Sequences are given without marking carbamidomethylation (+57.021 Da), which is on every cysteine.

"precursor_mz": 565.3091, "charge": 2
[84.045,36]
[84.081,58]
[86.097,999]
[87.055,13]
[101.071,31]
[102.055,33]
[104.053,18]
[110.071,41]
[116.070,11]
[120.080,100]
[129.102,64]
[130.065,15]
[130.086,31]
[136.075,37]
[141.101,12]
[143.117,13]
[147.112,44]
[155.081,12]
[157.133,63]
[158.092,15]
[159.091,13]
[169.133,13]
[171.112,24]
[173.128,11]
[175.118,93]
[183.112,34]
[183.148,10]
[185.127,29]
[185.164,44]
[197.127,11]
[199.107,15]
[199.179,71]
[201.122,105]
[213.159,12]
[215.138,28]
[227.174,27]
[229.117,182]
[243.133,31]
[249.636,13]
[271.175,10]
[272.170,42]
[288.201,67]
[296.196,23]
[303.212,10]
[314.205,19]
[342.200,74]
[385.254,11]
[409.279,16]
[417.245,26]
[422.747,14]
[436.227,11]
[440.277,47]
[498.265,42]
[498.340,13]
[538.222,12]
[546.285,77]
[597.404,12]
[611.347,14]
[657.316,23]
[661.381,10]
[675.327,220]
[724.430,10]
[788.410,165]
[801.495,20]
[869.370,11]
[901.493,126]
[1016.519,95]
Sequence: IDLLEEELR (confidence 0.99)
Modified residues: none; Formula: C49H84N12O18; Calculated mass: 1128.6027 Da; Mass error: +0.9 ppm; Intensity explained: 69%; Cleavages seen: 8 of 8; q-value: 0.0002; Protein match: Desmoplakin b (LOC115591463, A0A671W225); Organism: Sparus aurata; Neutral mass: 1128.604 Da
Fragment matches:
* 84.045 = imm(E-H2O)
* 86.097 = imm(L/I)
* 102.055 = imm(E)
* 158.092 = y1-NH3+
* 175.118 = y1+
* 199.179 = int LL-CO
* 201.122 = a2+
* 215.138 = int LE-CO
* 227.174 = int LL
* 229.117 = b2+
* 243.133 = int LE
* 271.175 = y2-NH3+
* 288.201 = y2+
* 314.205 = a3+
* 342.200 = b3+
* 417.245 = y3+
* 546.285 = y4+
* 657.316 = y5-H2O+
* 675.327 = y5+
* 788.410 = y6+
* 901.493 = y7+
* 1016.519 = y8+

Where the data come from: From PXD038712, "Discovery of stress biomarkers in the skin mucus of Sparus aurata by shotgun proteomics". The sample was obtained from Sparus aurata. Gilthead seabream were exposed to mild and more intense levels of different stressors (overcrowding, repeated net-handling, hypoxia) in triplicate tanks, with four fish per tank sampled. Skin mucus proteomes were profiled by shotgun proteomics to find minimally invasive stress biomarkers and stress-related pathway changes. The sample: material: skin mucus; treatment: hypoxia. The digesting enzyme was trypsin. MS instrument: Q Exactive.